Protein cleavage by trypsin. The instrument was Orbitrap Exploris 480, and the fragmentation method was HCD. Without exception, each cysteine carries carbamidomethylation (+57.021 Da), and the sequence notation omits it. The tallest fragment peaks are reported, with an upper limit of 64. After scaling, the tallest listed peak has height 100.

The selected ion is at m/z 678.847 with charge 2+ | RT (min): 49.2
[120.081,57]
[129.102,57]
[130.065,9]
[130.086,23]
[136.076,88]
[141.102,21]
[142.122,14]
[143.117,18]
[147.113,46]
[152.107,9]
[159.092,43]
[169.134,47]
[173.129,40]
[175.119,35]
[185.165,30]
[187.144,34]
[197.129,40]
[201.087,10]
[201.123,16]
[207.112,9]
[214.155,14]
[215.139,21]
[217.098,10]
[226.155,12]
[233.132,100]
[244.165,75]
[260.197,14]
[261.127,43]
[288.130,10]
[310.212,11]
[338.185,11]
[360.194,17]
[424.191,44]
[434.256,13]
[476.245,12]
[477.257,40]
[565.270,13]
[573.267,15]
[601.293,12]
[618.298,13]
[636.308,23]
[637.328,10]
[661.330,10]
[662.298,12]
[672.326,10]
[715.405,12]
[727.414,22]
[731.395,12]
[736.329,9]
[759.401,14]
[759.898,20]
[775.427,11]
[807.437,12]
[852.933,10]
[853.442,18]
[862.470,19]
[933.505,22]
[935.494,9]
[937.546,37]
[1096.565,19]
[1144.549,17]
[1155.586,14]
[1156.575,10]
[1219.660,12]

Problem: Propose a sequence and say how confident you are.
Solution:
- M(+15.99)LYAFAEATVPK, probability 99%

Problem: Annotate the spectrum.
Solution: y1+ 147.113, y2+ 244.165, y7+ 715.405, y8+ 862.470, y9+ 933.505, y10+ 1096.565, b2+ 261.127, b3+ 424.191, y1-H2O+ 129.102, y1-NH3+ 130.086, y2-H2O+ 226.155, b2-CH4SO+ 197.129, b3-CH4SO+ 360.194, a2+ 233.132, imm. F 120.081, imm. Y 136.076